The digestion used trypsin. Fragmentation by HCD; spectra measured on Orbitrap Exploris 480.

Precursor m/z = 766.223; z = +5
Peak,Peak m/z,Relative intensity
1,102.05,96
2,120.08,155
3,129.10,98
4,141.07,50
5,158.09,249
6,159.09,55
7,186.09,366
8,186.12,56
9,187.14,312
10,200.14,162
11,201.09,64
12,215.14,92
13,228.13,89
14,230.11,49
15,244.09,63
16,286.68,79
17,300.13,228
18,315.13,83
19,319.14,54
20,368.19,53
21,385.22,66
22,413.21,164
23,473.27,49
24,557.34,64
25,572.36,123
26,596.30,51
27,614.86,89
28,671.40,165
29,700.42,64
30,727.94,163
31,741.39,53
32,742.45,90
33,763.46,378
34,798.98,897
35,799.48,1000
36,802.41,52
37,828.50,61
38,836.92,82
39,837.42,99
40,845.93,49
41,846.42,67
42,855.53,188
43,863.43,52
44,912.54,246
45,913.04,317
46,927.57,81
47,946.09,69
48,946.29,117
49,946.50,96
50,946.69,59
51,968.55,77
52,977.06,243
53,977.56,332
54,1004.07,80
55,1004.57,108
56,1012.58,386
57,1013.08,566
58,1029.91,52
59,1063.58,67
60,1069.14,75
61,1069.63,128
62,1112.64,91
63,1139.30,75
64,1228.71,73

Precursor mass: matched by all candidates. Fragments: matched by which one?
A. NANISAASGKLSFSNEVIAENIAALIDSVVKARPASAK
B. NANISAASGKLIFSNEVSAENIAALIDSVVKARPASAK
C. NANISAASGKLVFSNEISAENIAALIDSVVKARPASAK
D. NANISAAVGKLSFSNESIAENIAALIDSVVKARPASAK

NANISAAVGKLSFSNESIAENIAALIDSVVKARPASAK, labeled D. Compare the matched b and y ions: 20 for A, 18 for B, 20 for C and 23 for D.

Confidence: firm
Annotation: 102.05 [imm. E]; 120.08 [imm. F]; 129.10 [y1-H2O]; 158.09 [a2]; 186.09 [b2]; 200.14 [y2-H2O]; 201.09 [int AE]; 228.13 [y5-H2O++]; 230.11 [int SAA]; 244.09 [int NE]; 300.13 [b3]; 315.13 [int AEN]; 385.22 [a4]; 413.21 [b4]; 473.27 [y5]; 557.34 [y11++]; 614.86 [y12++]; 671.40 [y13++]; 700.42 [y7]; 727.94 [y14++]; 741.39 [b8]; 763.46 [y15++]; 798.98 [y16++]; 799.48 [y16++ 13C]; 802.41 [b16++]; 828.50 [y8]; 836.92 [b17-H2O++]; 837.42 [b17-NH3++]; 845.93 [b17++]; 855.53 [y17++]; 912.54 [y18++]; 913.04 [y18++ 13C]; 927.57 [y9]; 968.55 [y19-NH3++]; 977.06 [y19++]; 977.56 [y19++ 13C]; 1004.07 [y20-NH3++]; 1004.57 [y20-NH3++ 13C]; 1012.58 [y20++]; 1013.08 [y20++ 13C]; 1069.14 [y21++]; 1112.64 [y22++]; 1228.71 [y12]